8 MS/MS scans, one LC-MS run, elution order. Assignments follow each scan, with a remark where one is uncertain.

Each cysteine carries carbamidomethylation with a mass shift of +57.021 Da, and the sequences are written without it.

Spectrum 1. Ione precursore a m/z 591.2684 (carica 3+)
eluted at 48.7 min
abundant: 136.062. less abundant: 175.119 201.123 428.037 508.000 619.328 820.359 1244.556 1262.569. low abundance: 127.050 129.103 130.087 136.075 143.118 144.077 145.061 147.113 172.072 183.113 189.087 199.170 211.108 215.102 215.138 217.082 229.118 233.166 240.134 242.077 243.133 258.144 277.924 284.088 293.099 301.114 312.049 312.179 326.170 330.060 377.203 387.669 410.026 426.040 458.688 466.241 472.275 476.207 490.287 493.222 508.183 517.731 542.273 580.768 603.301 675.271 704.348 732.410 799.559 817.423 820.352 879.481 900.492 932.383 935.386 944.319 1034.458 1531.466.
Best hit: SENFGCLM(+15.99)ITHYQR
Est. probability: 0.90
Measured neutral mass: 1770.783 Da
Peak labels:
mz,ion
175.119,y1
466.241,y3
603.301,y4
704.348,y5
817.423,y6
217.082,b2
189.087,a2
136.075,imm(Y)

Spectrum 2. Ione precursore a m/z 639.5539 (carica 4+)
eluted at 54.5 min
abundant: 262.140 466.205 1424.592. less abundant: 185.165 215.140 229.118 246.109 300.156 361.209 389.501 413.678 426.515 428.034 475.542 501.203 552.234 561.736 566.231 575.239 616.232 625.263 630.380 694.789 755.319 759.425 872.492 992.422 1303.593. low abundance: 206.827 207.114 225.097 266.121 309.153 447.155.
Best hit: RDNDDATHSHQFMQIEGLVVDK
Est. probability: 0.90
Measured neutral mass: 2554.186 Da
Peak labels:
mz,ion
262.140,y2
361.209,y3
630.380,y6
759.425,y7
872.492,y8
501.203,b4
616.232,b5
575.239,b10(2+)
426.515,b11(3+)
1424.592,b12
475.542,b12(3+)
566.231,b10-H2O(2+)
225.097,internal-HS
300.156,internal-IEG

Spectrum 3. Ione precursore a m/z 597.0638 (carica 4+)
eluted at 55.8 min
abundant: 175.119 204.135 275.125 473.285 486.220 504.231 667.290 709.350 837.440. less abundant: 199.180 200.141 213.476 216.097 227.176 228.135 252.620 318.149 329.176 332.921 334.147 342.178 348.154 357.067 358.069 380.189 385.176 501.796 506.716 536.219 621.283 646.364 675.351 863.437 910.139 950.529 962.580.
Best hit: HHQTYVTNLNNLIKGTAFEGK
Est. probability: 0.90
Measured neutral mass: 2384.226 Da
Peak labels:
mz,ion
204.135,y2
709.350,y7
837.440,y8
950.529,y9
646.364,y12(2+)
275.125,b2
504.231,b4
252.620,b4(2+)
667.290,b5
334.147,b5(2+)
318.149,y6-NH3(2+)
385.176,b3-H2O
486.220,b4-H2O
199.180,internal-LI-CO
200.141,internal-NL-CO
216.097,internal-TN
227.176,internal-LI
228.135,internal-NL
342.178,internal-NLN
348.154,internal-AFE

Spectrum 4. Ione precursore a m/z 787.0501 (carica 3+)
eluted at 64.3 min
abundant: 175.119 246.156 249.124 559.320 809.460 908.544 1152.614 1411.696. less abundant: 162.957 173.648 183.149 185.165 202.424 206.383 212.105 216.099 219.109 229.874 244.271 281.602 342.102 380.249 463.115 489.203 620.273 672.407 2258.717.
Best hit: FEGGTQTNIVCDEVHILAEAR
Est. probability: 0.90
Measured neutral mass: 2358.128 Da
Peak labels:
mz,ion
175.119,y1
246.156,y2
559.320,y5
672.407,y6
809.460,y7
908.544,y8
1152.614,y10
1411.696,y12
620.273,b6
249.124,a2
216.099,internal-TN

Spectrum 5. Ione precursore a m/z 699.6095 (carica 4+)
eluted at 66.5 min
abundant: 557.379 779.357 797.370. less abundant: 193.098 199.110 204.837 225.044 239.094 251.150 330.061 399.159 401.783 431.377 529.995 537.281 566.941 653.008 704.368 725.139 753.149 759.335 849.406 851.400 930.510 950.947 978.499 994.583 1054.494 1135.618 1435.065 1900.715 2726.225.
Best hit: LHTCDAVLSGYLGSAEQGEHILGIVR
Est. probability: 0.60
Measured neutral mass: 2794.409 Da
Peak labels:
mz,ion
557.379,y5
251.150,b2
797.370,b7
1054.494,b10
779.357,b7-H2O

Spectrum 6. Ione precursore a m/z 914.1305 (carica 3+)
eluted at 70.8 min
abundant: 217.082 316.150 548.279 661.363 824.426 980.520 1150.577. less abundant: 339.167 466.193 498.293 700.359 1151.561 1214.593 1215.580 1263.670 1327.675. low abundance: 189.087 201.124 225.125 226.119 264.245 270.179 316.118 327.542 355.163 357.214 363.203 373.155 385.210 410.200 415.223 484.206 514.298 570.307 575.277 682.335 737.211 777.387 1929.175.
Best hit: SEVVEGVIVEEGSVISM(+15.99)GVYIGQSTR
Est. probability: 0.90
Measured neutral mass: 2739.370 Da
Peak labels:
mz,ion
363.203,y3
548.279,y5
661.363,y6
824.426,y7
980.520,y9
1214.593,y11
1327.675,y12
217.082,b2
316.150,b3
415.223,b4
700.359,b7
1263.670,y12-CH4SO
777.387,y15-NH3(2+)
682.335,b7-H2O
189.087,a2
201.124,internal-IS
316.118,internal-EEG
357.214,internal-GSVI
385.210,internal-VVEG

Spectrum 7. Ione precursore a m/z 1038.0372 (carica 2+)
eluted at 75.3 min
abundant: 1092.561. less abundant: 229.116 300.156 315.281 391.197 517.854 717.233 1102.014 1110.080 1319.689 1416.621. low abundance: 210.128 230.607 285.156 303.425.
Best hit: DIAVLEDAGVPYQLLESSR
Est. probability: 0.60
Measured neutral mass: 2074.060 Da
Peak labels:
mz,ion
1092.561,y9
1319.689,y12
229.116,b2
300.156,b3

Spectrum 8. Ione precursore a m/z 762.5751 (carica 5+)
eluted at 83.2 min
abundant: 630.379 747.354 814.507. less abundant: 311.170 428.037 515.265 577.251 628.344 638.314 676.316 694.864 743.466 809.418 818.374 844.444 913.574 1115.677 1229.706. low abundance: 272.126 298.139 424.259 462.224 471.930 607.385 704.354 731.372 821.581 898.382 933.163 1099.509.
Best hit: IGKDDPAHINDVIVEAAISTILDCEDSVAAVDAEDK
Est. probability: 0.60
Measured neutral mass: 3807.839 Da
Peak labels:
mz,ion
462.224,y4
577.251,y5
676.316,y6
747.354,y7
818.374,y8
638.314,b12(2+)
694.864,b13(2+)
844.444,b16(2+)
272.126,internal-EAA

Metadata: Sample details: organism: Bacillus sp. Peptides were generated by digestion with trypsin.